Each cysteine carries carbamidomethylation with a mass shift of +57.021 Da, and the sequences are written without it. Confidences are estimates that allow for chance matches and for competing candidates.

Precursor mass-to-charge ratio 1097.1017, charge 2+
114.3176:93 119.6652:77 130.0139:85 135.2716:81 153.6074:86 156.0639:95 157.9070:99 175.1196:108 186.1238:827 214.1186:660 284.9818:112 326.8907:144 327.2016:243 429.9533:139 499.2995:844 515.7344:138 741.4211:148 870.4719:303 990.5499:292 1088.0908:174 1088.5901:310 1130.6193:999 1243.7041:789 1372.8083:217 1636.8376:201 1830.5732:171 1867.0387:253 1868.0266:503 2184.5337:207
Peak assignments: 1130.6193 [y9], 499.2995 [y4], 186.1238 [a2], 1243.7041 [y10], 214.1186 [b2], 1088.5901 [p-NH3++], 870.4719 [y7], 990.5499 [y17++], 327.2016 [b3], 1088.0908 [p-H2O++], 741.4211 [y6], 175.1196 [y1]
Top hit: NVISSSSFKLFLELEPQVR (90%)
Chemical formula: C100H161N25O30
Theoretical neutral mass: 2192.1841 Da
Precursor mass error: +2.2 ppm
Backbone bonds with an ion: 8 of 18
Species: Homo sapiens

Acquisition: Organism of origin: Homo sapiens. enzyme=trypsin. Fragmentation: HCD.